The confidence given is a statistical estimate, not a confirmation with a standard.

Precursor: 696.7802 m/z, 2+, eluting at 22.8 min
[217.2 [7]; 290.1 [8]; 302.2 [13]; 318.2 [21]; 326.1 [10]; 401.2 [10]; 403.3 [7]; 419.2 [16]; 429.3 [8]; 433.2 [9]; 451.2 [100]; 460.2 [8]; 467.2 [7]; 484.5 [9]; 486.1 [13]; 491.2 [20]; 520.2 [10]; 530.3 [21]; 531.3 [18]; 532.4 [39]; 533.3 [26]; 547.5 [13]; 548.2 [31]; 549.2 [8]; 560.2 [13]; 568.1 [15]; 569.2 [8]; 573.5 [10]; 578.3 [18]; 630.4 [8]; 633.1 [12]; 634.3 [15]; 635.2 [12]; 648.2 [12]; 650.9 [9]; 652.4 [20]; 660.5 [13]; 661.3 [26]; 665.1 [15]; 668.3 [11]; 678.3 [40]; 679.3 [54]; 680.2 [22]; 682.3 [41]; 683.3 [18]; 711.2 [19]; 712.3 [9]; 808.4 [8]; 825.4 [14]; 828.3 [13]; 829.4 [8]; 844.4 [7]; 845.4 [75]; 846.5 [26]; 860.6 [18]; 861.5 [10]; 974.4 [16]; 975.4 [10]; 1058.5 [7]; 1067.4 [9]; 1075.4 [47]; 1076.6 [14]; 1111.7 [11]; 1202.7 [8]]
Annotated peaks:
a3	290.1
b3	318.2
y2	326.1
b4-H2O	401.2
b4	419.2
b5-H2O	530.3
b5	548.2
b5 isotope	549.2
y4	568.1
y5	682.3
y5 isotope	683.3
b6	711.2
b6 isotope	712.3
b7-NH3	808.4
b7	825.4
y6-NH3	828.3
y6-NH3 isotope	829.4
y6	845.4
y6 isotope	846.5
y7	974.4
y7 isotope	975.4
y8-NH3	1058.5
b9	1067.4
y8	1075.4
y8 isotope	1076.6
Best match: M(+15.99)GITEYNNQC(+47.98)R 90%
Modifications: oxidation on M1 and trioxidation on C10
Intensity explained: 41%
Cleavages seen: 6 of 10
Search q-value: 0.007
Organism: Homo sapiens

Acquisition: Species sampled: Homo sapiens. Sample details: strain: HEK293T; material: cells; extract: anti-Flag affinity purification eluate, in-gel tryptic digest. Digestion enzyme: trypsin. Fragmentation: CID; instrument: Orbitrap Fusion Lumos. The fragment scans are low resolution (about ±0.5 m/z).